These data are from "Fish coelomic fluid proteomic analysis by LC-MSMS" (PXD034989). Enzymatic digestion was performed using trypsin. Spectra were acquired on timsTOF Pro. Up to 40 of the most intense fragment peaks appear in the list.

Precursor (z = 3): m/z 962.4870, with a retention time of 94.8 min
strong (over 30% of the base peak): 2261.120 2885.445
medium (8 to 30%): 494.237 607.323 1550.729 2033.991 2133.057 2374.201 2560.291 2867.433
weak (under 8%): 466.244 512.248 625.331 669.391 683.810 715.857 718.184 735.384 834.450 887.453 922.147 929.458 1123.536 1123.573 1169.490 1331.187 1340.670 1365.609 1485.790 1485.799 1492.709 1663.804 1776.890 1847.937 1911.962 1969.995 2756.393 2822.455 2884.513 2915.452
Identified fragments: prec = 2885.445, y20 = 2261.120, y18 = 2033.991, y22 = 2560.291, y21 = 2374.201, b4-H2O = 494.237, y19 = 2133.057, b5-H2O = 607.323, y13 = 1550.729, b7-H2O = 834.450, y14 = 1663.804, y15 = 1776.890, y16 = 1847.937, y18-CH4SO = 1969.995, b4 = 512.248, b6-H2O = 735.384, b5 = 625.331, y9 = 1169.490, y24 = 2756.393, y11 = 1365.609
Likeliest peptide: EPVWIQVGEALLGKPVSC(+57.02)QLETEM(+15.99)R
Conf.: 0.99
Chemical formula: C126H205N33O40S2
Calculated monoisotopic mass: 2884.4463 Da
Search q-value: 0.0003
Protein match: Complement C4-B isoform X1 (c4b, A0A6P6R371)
Location: 41-65